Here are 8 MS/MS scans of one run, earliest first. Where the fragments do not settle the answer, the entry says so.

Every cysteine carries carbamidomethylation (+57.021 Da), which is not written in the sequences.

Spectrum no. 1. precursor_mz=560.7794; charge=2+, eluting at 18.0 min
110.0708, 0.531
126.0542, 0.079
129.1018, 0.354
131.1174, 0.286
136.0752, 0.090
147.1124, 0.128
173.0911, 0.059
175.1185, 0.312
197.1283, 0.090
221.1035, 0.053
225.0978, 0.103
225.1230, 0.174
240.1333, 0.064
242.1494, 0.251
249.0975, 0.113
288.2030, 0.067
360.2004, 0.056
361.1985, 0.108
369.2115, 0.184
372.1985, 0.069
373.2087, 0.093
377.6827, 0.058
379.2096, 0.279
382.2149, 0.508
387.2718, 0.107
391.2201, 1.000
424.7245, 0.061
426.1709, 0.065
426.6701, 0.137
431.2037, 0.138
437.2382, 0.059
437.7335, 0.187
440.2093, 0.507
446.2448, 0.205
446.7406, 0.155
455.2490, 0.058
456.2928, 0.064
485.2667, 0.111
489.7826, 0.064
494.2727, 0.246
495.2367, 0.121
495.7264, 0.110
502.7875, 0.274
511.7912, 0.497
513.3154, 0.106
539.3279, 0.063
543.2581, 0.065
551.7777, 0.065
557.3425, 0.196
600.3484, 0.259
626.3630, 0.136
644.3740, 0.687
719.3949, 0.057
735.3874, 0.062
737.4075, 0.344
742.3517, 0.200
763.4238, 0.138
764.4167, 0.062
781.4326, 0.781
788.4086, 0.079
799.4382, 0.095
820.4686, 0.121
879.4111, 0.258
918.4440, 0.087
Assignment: LQHSTS[Phospho]VLR [strong]; else LQHST[Phospho]SVLR [very weak]
Peak identities (top candidate): y1 at 175.1185 | y2 at 288.2030 | y3 at 387.2718 | y6 at 742.3517 | y7 at 879.4111 | y7++ at 440.2093 | b2 at 242.1494 | b3 at 379.2096 | y4-H3PO4 at 456.2928 | y5-H3PO4 at 557.3425 | y6-H3PO4 at 644.3740 | y7-H3PO4 at 781.4326 | y7-H3PO4++ at 391.2201 | y7-H2O++ at 431.2037 | y8-H3PO4++ at 455.2490 | y8-H2O++ at 495.2367 | y8-NH3++ at 495.7264 | b2-NH3 at 225.1230 | b3-H2O at 361.1985 | b7-H3PO4 at 735.3874 | parent-H3PO4++ at 511.7912 | parent-H2O++ at 551.7777 | HS internal at 225.0978 | imm(H) at 110.0708

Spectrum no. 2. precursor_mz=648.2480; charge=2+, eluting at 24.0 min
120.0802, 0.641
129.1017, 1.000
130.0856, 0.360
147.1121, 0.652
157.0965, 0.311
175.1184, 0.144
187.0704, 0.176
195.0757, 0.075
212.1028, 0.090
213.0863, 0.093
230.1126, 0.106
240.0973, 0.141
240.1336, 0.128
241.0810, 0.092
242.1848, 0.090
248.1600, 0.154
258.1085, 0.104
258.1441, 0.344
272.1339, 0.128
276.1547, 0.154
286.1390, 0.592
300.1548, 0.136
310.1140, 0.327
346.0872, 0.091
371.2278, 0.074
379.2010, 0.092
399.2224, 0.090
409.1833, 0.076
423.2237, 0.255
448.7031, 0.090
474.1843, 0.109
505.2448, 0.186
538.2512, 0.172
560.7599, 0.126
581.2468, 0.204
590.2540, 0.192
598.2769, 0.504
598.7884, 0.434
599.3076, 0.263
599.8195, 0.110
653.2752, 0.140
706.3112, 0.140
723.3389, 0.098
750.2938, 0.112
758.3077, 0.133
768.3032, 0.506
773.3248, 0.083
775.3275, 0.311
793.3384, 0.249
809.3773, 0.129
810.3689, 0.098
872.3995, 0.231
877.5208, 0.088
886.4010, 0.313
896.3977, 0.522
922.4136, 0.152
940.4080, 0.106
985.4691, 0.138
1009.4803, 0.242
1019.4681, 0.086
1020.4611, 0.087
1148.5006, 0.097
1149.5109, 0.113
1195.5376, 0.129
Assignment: QEFSS[Phospho]EEMTK [moderate]; else QEFS[Phospho]SEEMTK [very weak]
Peak identities (top candidate): y1 at 147.1121 | y2 at 248.1600 | y3 at 379.2010 | b2 at 258.1085 | y1-H2O at 129.1017 | y1-NH3 at 130.0856 | y6-H3PO4 at 706.3112 | y7-H3PO4 at 793.3384 | y8-H3PO4 at 940.4080 | b2-H2O at 240.0973 | b2-NH3 at 241.0810 | a2 at 230.1126 | imm(F) at 120.0802
Likely co-fragmented peptide: VGELKDDDFEK [z=2] - b2 at 157.0965 | y2 at 276.1547 | b3 at 286.1390 | b4 at 399.2224 | y3 at 423.2237 | y4 at 538.2512 | y5 at 653.2752 | y6 at 768.3032 | b8 at 872.3995 | y7 at 896.3977 | y8 at 1009.4803 | b9 at 1019.4681

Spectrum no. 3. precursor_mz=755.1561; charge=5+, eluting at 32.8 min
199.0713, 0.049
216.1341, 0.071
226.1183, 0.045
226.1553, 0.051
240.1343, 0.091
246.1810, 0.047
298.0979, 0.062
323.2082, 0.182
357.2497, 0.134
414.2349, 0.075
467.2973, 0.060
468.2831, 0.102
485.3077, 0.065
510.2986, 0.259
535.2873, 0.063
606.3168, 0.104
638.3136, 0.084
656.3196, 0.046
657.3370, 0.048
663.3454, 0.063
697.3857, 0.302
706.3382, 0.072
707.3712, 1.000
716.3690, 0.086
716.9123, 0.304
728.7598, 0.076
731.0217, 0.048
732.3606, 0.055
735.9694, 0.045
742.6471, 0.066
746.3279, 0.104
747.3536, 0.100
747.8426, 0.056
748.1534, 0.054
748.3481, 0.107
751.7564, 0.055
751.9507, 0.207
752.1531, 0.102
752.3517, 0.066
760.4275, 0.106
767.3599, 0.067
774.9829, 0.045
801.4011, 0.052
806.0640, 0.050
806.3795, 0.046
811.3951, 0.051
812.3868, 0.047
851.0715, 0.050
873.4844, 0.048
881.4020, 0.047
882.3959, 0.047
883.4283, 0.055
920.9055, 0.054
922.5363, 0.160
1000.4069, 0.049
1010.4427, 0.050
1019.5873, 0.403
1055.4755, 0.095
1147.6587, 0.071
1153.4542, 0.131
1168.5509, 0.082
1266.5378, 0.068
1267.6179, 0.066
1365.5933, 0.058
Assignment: ESEKS[Phospho]LENETLNKEEDCHSPTSKPPKPDQPLK [weak]; else ES[Phospho]EKSLENETLNKEEDCHSPTSKPPKPDQPLK [very weak]; else ESEKSLENET[Phospho]LNKEEDCHSPTSKPPKPDQPLK [very weak]
Peak identities (top candidate): y3 at 357.2497 | y4 at 485.3077 | y6 at 697.3857 | y8 at 922.5363 | y9 at 1019.5873 | y9++ at 510.2986 | y13++ at 716.9123 | y14++ at 760.4275 | y16+++ at 606.3168 | y21+++ at 811.3951 | y4-H2O at 467.2973 | y4-NH3 at 468.2831 | b2-H2O at 199.0713 | b6-H3PO4 at 656.3196 | KPP internal at 323.2082 | PTSK internal at 414.2349 | PPKPD internal at 535.2873 | PPKPDQ internal at 663.3454

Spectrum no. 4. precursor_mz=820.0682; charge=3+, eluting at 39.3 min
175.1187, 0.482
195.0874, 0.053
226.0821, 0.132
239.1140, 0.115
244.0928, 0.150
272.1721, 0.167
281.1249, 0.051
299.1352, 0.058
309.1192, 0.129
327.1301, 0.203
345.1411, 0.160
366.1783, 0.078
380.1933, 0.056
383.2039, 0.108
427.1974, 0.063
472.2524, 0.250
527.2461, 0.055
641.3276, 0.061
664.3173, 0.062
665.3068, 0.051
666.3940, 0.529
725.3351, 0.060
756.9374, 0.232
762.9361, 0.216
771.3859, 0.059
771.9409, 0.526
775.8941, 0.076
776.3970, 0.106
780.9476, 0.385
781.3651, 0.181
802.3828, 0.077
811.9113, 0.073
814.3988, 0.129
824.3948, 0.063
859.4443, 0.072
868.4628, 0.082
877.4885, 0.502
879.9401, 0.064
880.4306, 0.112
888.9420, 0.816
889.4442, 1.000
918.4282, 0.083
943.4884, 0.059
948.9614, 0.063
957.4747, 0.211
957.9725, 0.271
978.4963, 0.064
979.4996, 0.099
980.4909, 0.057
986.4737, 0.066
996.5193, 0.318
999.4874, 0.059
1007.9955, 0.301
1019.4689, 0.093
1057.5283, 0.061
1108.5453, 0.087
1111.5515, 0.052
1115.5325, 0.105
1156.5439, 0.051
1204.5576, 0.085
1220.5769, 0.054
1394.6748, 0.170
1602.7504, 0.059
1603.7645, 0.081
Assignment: ENTVTHPERPWDQGGITHLDR [very strong]
Peak identities: y1 at 175.1187 | y8 at 868.4628 | y9 at 996.5193 | y10 at 1111.5515 | y12 at 1394.6748 | y13++ at 775.8941 | y15++ at 888.9420 | y16++ at 957.4747 | y17++ at 1007.9955 | y18++ at 1057.5283 | b2 at 244.0928 | b3 at 345.1411 | y9-NH3 at 979.4996 | y15-H2O++ at 879.9401 | y15-NH3++ at 880.4306 | y16-NH3++ at 948.9614 | y17-NH3++ at 999.4874 | b2-H2O at 226.0821 | b3-H2O at 327.1301 | b5-H2O at 527.2461 | b18-H2O++ at 1019.4689 | parent-NH3+++ at 814.3988 | TH internal at 239.1140 | HLD internal at 366.1783 | PER internal at 383.2039 | PERPWD internal at 781.3651 | y13++ 13C at 776.3970 | y15++ 13C at 889.4442 | y16++ 13C at 957.9725

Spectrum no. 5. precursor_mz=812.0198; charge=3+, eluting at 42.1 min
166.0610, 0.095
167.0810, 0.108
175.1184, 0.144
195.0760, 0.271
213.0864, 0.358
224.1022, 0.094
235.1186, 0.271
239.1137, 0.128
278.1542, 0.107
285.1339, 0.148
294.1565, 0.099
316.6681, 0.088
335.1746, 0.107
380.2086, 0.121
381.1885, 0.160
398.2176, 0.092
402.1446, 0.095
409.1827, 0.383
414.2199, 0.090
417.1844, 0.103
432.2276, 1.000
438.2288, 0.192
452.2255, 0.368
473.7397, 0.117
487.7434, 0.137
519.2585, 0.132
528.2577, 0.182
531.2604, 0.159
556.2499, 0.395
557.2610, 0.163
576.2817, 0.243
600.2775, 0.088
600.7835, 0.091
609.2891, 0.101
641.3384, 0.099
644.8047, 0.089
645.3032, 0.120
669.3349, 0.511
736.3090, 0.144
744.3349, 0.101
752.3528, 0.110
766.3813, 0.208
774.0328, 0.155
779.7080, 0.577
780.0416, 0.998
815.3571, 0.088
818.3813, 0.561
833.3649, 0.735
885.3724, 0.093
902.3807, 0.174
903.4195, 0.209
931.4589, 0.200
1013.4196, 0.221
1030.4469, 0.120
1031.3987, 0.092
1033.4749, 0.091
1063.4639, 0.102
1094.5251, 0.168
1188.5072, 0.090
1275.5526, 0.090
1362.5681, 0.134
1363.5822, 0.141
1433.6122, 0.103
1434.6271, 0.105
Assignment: DGVHFLPHASSSAQS[Phospho]PCGSPGMK [weak]; else DGVHFLPHASSS[Phospho]AQSPCGSPGMK [very weak]; else DGVHFLPHASS[Phospho]SAQSPCGSPGMK [very weak]
Peak identities (top candidate): y2 at 278.1542 | y3 at 335.1746 | y4 at 432.2276 | y5 at 519.2585 | y6 at 576.2817 | y7 at 736.3090 | y8 at 833.3649 | y8++ at 417.1844 | y19++ at 1013.4196 | b4 at 409.1827 | b5 at 556.2499 | b6 at 669.3349 | b7 at 766.3813 | b8++ at 452.2255 | b9++ at 487.7434 | b10++ at 531.2604 | y8-H2O at 815.3571 | y9-H3PO4 at 902.3807 | y10-H3PO4 at 1030.4469 | y12-H3PO4 at 1188.5072 | y13-H3PO4 at 1275.5526 | y14-H3PO4 at 1362.5681 | y15-H3PO4 at 1433.6122 | b12-H2O++ at 609.2891 | b13-H2O++ at 644.8047 | b15-H3PO4++ at 752.3528 | a4 at 381.1885 | a5 at 528.2577 | a6 at 641.3384 | PH internal at 235.1186 | HF internal at 285.1339 | GVH internal at 294.1565 | HFL internal at 398.2176 | PCGS internal at 402.1446 | b13-H2O++ 13C at 645.3032 | y14-H3PO4 13C at 1363.5822 | y15-H3PO4 13C at 1434.6271

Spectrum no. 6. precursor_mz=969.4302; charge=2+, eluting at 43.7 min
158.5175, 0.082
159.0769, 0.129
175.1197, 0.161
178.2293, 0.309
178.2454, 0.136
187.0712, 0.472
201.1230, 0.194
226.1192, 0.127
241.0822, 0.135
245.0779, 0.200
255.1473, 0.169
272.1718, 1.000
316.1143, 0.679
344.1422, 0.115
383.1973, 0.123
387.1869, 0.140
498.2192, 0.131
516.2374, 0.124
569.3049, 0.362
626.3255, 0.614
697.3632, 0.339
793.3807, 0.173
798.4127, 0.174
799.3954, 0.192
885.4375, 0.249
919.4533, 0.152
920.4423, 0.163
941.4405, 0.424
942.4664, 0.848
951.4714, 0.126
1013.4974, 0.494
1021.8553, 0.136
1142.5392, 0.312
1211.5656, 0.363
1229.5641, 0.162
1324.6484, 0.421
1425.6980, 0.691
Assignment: ADEVTLS[Phospho]EAGSTAGPAEPR [very strong]
Peak identities: y1 at 175.1197 | y2 at 272.1718 | y5 at 569.3049 | y6 at 626.3255 | y7 at 697.3632 | y8 at 798.4127 | y9 at 885.4375 | y10 at 942.4664 | y11 at 1013.4974 | y12 at 1142.5392 | b2 at 187.0712 | b3 at 316.1143 | b5 at 516.2374 | y2-NH3 at 255.1473 | y13-H3PO4 at 1211.5656 | y14-H3PO4 at 1324.6484 | y15-H3PO4 at 1425.6980 | b5-H2O at 498.2192 | a2 at 159.0769 | parent-H3PO4++ at 920.4423 | VT internal at 201.1230 | AGP internal at 226.1192 | DE internal at 245.0779

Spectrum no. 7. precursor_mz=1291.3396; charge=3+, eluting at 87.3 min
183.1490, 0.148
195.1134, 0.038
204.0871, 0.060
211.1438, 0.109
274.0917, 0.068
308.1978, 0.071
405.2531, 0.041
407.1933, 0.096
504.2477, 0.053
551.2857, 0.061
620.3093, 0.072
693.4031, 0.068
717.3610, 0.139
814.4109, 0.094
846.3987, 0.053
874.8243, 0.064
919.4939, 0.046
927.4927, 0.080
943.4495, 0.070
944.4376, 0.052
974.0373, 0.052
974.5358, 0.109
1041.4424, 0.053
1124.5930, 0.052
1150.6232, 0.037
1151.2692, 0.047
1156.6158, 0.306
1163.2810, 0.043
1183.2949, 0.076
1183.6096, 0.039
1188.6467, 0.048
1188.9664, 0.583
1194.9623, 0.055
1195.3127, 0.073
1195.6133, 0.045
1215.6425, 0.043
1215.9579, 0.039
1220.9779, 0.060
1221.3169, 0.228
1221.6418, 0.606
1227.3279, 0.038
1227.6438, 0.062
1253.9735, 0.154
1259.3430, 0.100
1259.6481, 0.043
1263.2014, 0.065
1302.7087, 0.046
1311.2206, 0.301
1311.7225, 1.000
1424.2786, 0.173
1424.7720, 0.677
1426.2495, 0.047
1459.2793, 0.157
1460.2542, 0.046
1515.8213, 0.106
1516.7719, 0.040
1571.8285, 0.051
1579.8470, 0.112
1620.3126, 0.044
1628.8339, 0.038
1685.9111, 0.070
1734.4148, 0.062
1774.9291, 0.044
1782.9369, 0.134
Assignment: LPPPPDQLS[Phospho]PEPPLPAAQPLTSASTLTRPEVPQPPR [weak]
Peak identities: y6 at 693.4031 | y8 at 919.4939 | y18++ at 974.0373 | y25++ at 1311.2206 | y27++ at 1424.2786 | y32++ at 1734.4148 | y33++ at 1782.9369 | b2 at 211.1438 | b3 at 308.1978 | b4 at 405.2531 | y25-NH3++ at 1302.7087 | b9-H3PO4 at 927.4927 | b29-H2O++ at 1516.7719 | a2 at 183.1490 | y18++ 13C at 974.5358

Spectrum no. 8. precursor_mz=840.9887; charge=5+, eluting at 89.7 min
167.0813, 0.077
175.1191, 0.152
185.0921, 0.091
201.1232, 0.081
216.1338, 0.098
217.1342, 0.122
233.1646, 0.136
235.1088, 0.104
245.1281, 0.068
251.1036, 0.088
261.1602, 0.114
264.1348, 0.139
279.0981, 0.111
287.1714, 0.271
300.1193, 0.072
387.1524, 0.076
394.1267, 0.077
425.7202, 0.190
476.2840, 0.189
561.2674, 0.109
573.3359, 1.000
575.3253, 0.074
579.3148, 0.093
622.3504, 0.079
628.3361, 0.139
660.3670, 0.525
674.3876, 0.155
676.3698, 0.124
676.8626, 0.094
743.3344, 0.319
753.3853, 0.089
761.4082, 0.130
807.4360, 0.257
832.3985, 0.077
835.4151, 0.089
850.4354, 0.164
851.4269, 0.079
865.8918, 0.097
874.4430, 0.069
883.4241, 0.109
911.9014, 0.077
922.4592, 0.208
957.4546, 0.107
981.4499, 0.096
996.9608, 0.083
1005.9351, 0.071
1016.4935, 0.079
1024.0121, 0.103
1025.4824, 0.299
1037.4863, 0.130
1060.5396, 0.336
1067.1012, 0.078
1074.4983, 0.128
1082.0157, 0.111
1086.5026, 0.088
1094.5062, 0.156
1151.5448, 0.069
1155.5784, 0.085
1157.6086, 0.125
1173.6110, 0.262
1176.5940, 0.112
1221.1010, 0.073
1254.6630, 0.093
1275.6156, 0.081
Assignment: VKEFGISPSDIPFSQGGGSRPDLS[Phospho]PSYDYDDFSPSITR [moderate]; else VKEFGISPSDIPFS[Phospho]QGGGSRPDLSPSYDYDDFSPSITR [very weak]; else VKEFGISPSDIPFSQGGGS[Phospho]RPDLSPSYDYDDFSPSITR [very weak]; else VKEFGISPSDIPFSQGGGSRPDLSPS[Phospho]YDYDDFSPSITR [very weak]
Peak identities (top candidate): y1 at 175.1191 | y4 at 476.2840 | y5 at 573.3359 | y5++ at 287.1714 | y6 at 660.3670 | y7 at 807.4360 | y8 at 922.4592 | y9 at 1037.4863 | b6 at 674.3876 | b7 at 761.4082 | b10 at 1060.5396 | b11 at 1173.6110 | b20++ at 1024.0121 | b24-H3PO4++ at 1221.1010 | SP-H2O internal at 167.0813 | SP internal at 185.0921 | IS internal at 201.1232 | PF-CO internal at 217.1342 | FS internal at 235.1088 | PF internal at 245.1281 | SY internal at 251.1036 | YD internal at 279.0981 | PSD internal at 300.1193 | SPSD internal at 387.1524 | DYD internal at 394.1267

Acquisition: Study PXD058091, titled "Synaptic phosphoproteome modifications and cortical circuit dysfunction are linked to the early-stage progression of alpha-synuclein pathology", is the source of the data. Taxon: Mus musculus. Sample details: strain: C57; material: sensorimotor cortex homogenate; treatment: alpha-synuclein preformed fibrils; time: 3 months post-injection; extract: phosphopeptide enrichment (PolyMAC). Digested with trypsin. The instrument was Orbitrap Fusion Lumos, and the fragmentation method was HCD.